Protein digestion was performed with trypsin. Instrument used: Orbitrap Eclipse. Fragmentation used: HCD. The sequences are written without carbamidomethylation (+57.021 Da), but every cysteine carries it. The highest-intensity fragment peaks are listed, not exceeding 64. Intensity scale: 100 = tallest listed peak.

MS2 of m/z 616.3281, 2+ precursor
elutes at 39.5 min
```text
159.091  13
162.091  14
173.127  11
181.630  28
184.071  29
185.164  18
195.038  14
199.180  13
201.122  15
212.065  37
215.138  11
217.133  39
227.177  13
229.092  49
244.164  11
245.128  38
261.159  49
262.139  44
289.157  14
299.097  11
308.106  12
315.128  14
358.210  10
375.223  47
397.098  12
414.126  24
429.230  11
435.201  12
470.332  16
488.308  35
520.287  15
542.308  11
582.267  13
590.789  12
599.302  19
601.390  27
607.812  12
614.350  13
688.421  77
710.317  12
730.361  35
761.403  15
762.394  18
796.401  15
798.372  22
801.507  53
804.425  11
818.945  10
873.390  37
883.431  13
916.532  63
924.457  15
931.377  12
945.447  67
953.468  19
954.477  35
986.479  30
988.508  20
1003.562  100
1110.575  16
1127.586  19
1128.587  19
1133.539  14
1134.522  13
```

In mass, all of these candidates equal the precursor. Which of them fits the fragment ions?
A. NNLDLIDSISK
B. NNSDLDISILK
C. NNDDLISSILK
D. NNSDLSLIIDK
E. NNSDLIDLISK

The answer is D, NNSDLSLIIDK.

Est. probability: 99%
Labelled peaks:
- y_9+, 1003.562
- y_6+, 688.421
- y_8+, 916.532
- y_7+, 801.507
- b_2+, 229.092
- y_3+, 375.223
- y_2+, 262.139
- b_2-NH3+, 212.065
- y_4+, 488.308
- y_5+, 601.390
- b_4-NH3+, 414.126
- parent-NH3++, 607.812
- b_3-NH3+, 299.097
- internal-DLSL, 429.230